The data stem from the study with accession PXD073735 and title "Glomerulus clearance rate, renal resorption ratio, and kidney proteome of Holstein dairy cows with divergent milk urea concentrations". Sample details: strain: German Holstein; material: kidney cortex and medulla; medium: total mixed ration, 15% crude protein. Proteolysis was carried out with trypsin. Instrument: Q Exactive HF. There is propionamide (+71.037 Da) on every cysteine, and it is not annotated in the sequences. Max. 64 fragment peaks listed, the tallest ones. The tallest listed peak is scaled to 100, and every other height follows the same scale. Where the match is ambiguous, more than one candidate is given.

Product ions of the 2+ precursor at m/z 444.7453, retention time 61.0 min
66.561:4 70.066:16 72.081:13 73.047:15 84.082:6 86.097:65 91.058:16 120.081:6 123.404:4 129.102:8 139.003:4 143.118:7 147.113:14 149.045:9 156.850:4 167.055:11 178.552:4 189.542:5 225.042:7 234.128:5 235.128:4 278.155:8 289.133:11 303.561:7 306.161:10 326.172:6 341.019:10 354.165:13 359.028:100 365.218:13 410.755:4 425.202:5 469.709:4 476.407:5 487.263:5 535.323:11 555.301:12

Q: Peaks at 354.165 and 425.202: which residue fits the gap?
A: Delta = 71.037; match: alanine (A) (residue mass 71.037).

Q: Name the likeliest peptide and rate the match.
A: [-17.0265]-QEIAVAFK
Confidence: 0.98

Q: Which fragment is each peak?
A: immonium L/I 86.10, y1 147.11, y3 365.22, b3 354.17, immonium V 72.08, y5 535.32, y1-H2O 129.10, immonium F 120.08, immonium K-NH3 84.08, a3 326.17, b4 425.20